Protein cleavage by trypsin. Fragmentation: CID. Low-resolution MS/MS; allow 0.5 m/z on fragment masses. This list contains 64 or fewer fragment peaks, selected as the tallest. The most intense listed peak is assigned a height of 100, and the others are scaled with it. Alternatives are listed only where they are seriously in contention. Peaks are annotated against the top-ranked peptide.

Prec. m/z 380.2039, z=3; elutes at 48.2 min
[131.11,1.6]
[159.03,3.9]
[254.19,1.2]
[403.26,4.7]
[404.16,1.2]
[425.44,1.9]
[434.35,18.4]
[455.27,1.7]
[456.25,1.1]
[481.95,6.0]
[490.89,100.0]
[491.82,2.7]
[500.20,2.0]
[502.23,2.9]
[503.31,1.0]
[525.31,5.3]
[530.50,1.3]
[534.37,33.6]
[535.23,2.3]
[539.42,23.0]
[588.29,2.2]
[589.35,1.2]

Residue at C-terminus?
R, that is, arginine.

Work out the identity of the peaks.
403.26: y3 +NNR | 502.23: y4 +V | 434.35: y7++ +DHL | 490.89: y8++ +I | 534.37: y9++ +S | 159.03: b2 +AS | 481.95: y8-H2O++ | 525.31: y9-H2O++ | 404.16: y3 isotope | 503.31: y4 isotope

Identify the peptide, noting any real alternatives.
{"ASIDHLVNNR": 0.99}

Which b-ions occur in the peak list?
b2.